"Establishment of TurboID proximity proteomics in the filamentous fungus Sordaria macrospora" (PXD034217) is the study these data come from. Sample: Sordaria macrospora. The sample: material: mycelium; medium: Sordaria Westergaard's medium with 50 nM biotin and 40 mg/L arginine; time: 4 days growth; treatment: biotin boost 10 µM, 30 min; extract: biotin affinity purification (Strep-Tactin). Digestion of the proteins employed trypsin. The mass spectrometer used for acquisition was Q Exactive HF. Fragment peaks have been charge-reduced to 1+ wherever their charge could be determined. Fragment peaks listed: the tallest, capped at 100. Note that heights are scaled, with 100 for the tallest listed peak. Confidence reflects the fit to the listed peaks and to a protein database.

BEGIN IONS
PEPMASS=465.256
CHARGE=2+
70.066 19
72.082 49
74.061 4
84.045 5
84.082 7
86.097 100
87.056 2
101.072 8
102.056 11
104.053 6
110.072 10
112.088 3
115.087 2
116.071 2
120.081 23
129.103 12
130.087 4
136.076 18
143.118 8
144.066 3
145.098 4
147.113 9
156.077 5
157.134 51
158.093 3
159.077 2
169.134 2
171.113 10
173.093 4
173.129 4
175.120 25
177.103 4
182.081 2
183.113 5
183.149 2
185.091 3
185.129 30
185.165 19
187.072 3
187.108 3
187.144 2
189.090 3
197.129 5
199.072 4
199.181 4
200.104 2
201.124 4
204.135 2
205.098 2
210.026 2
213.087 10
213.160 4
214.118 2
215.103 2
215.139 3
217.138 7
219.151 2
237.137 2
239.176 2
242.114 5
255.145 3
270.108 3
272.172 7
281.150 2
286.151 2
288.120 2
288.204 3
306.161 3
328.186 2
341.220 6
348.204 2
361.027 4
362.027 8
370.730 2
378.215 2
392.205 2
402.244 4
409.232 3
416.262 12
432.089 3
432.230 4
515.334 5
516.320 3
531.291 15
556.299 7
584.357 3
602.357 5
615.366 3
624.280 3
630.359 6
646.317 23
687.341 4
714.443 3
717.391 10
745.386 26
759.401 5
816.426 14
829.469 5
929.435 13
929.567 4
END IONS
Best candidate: LGEDINIR
Certainty: very high
Other contenders: nothing close
Mods: none | Molecular formula: C39H68N12O14 | Monoisotopic mass: 928.4978 Da | Share of listed intensity explained: 26% | From protein: Vacuolar protein sorting-associated protein (SMACR_09548, A0A8S8ZY54) | Protein positions: 2342-2349 | Precursor neutral mass: 928.497 Da | Residues the ladder does not order: none
Assignments: 86.097 imm L/I; 175.120 y1; 816.426 y7; 102.056 imm E; 171.113 b2; 143.118 a2; 630.359 y5; 341.220 INI internal; 759.401 y6; 515.334 y4; 84.045 imm E-H2O; 402.244 y3; 158.093 y1-NH3; 288.204 y2; 112.088 imm R-NH3; 87.056 imm N
Looks chimeric with: ALVDDLQR (2+, m/z 465.26): 185.129 b2; 416.262 y3; 531.291 y4; 646.317 y5; 745.386 y6